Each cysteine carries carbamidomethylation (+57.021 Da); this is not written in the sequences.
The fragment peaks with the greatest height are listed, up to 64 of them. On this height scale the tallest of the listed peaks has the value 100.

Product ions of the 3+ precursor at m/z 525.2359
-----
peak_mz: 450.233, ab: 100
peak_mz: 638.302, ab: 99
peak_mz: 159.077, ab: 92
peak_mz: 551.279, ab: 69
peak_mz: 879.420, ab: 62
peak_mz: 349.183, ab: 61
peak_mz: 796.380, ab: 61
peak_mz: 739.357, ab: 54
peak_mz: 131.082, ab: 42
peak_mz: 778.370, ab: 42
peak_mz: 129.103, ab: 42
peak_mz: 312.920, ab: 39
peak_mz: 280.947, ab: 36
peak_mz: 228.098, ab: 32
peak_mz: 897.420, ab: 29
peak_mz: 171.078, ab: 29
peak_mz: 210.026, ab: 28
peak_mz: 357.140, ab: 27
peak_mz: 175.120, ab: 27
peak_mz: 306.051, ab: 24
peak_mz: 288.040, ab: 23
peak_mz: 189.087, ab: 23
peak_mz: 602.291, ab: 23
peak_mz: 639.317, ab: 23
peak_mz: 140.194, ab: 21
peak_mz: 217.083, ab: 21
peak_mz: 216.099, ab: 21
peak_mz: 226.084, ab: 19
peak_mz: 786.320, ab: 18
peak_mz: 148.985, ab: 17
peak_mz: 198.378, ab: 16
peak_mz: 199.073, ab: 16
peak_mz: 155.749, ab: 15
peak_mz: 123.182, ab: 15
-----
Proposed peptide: TGSESSQTGTSTTSSR
Reliability: 99%
Formula: C58H100N20O31; Cleavages seen: 9 of 15; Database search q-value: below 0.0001; Protein match: Eukaryotic translation initiation factor 4B (EIF4B, P23588); Position in protein: 420-435
Fragment ions:
450.233 y4
638.302 y6
159.077 b2
551.279 y5
879.420 y9-18
349.183 y3
796.380 y8
739.357 y7
131.082 a2
778.370 y8-18
228.098 b3-18
897.420 y9
171.078 int TS-18
357.140 b4-18
175.120 y1
189.087 int TS
217.083 int SE
216.099 int SQ
199.073 int SE-18

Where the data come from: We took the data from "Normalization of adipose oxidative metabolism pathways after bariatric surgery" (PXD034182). The sample derives from Homo sapiens. Sample conditions: material: subcutaneous abdominal adipose tissue; clinical group: morbid obesity; time: baseline (at surgery). For digestion, trypsin was used. Instrument = Q Exactive HF; fragmentation = HCD.